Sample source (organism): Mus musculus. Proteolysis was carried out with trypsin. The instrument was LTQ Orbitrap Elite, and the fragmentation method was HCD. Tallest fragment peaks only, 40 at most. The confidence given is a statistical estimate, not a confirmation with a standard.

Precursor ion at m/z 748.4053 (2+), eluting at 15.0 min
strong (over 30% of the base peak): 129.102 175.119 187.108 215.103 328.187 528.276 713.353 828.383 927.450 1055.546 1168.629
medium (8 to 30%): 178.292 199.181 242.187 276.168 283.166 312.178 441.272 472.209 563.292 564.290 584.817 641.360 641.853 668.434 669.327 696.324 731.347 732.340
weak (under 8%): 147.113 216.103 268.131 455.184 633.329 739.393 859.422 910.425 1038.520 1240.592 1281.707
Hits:
1. DVIIKVDQIC[Carbamidomethyl]HR	high
Modified residues: carbamidomethylation on C10 | Error: -1.1 ppm | Share of listed intensity explained: 76% | Backbone bonds with an ion: 9 of 11 | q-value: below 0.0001
Matched peaks: 175.119 is y(1)+; 187.108 is a(2)+; 215.103 is b(2)+; 242.187 is int(IK); 312.178 is y(2)+; 328.187 is b(3)+; 441.272 is b(4)+; 455.184 is y(3)-NH3+; 472.209 is y(3)+; 528.276 is y(8)++; 584.817 is y(9)++; 641.360 is y(10)++; 668.434 is b(6)+; 696.324 is y(5)-NH3+; 713.353 is y(5)+; 828.383 is y(6)+; 910.425 is y(7)-NH3+; 927.450 is y(7)+; 1038.520 is y(8)-NH3+; 1055.546 is y(8)+; 1168.629 is y(9)+; 1281.707 is y(10)+